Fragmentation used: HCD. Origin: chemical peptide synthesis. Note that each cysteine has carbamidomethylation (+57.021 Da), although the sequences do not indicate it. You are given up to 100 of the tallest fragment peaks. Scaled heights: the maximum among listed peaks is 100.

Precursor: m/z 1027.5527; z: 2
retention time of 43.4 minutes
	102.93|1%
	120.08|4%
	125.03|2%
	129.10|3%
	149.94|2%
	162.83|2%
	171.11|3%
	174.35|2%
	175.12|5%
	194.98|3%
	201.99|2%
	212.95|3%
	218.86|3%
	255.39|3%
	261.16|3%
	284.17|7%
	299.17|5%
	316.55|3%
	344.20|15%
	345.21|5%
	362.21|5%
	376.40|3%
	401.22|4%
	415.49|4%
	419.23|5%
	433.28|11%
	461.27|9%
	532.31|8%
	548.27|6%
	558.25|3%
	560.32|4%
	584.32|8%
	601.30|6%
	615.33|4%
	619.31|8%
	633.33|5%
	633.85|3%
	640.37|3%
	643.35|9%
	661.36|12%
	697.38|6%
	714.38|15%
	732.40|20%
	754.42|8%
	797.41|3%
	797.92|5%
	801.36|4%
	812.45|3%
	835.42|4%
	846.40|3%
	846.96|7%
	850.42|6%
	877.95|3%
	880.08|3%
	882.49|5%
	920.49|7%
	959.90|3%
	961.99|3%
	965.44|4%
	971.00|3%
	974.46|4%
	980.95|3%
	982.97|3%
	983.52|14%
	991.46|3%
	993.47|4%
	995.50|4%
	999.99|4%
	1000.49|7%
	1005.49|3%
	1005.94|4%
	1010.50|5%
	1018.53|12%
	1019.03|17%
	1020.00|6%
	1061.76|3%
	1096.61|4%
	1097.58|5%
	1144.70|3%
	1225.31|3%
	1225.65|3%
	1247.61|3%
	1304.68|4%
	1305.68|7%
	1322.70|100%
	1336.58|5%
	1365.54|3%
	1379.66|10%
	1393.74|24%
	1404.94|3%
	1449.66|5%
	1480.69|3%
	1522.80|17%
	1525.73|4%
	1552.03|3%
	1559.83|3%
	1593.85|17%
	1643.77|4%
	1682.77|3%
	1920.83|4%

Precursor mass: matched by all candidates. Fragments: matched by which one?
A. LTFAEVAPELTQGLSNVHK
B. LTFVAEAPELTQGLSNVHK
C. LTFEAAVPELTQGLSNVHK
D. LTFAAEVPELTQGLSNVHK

B, which is LTFVAEAPELTQGLSNVHK. b and y ions matched in the spectrum: 16 for A, 21 for B, 14 for C and 14 for D.

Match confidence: 99%
Peak identities: 120.08: imm F, 129.10: y1-H2O, 171.11: int(VA), 284.17: y2, 299.17: int(QGL), 344.20: b3-H2O, 362.21: b3, 419.23: int(TFVA), 433.28: a4, 461.27: b4, 532.31: b5, 584.32: y5, 643.35: b6-H2O, 661.36: b6, 697.38: y13^2, 714.38: b7-H2O, 732.40: b7, 754.42: y7, 797.41: y15^2, 846.96: y16^2, 882.49: y8, 920.49: y17^2, 961.99: y18-H2O^2, 971.00: y18^2, 983.52: y9, 1018.53: precursor-H2O^2, 1019.03: precursor-NH3^2, 1096.61: y10, 1225.65: y11, 1304.68: y12-H2O, 1305.68: y12-NH3, 1322.70: y12, 1393.74: y13, 1522.80: y14, 1593.85: y15